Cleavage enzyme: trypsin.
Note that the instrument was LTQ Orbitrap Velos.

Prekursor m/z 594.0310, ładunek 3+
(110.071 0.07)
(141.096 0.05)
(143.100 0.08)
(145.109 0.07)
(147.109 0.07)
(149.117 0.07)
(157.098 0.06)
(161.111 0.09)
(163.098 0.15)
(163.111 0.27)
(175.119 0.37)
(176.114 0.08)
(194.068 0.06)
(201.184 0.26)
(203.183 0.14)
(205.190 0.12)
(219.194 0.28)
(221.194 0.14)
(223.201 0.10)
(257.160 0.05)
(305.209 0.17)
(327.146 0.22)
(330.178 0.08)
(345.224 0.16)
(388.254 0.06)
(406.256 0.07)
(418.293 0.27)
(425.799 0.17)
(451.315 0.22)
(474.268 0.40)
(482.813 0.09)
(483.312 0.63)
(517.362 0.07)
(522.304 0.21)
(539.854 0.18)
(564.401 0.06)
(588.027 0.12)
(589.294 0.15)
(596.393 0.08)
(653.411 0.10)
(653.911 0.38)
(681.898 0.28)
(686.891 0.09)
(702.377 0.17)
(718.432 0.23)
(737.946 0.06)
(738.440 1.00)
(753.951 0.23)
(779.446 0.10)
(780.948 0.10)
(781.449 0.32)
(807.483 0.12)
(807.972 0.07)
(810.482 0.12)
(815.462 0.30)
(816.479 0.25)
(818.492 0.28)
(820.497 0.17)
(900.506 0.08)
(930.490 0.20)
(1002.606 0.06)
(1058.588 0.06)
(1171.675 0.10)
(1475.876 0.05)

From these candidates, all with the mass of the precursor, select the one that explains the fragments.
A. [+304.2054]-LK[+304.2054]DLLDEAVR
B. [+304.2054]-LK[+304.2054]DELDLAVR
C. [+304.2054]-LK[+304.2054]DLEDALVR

A, which is [+304.2054]-LK[+304.2054]DLLDEAVR. Matched b and y ions by option: 16 for A, 10 for B and 10 for C.

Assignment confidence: 99%
Interpreted peaks: 175.119 (y1), 345.224 (y3), 474.268 (y4), 589.294 (y5), 702.377 (y6), 815.462 (y7), 930.490 (y8), 681.898 (y9++), 418.293 (b1), 425.799 (b2++), 483.312 (b3++), 539.854 (b4++), 596.393 (b5++), 653.911 (b6++), 718.432 (b7++), 753.951 (b8++), 257.160 (y2-NH3), 588.027 (precursor-H2O+++)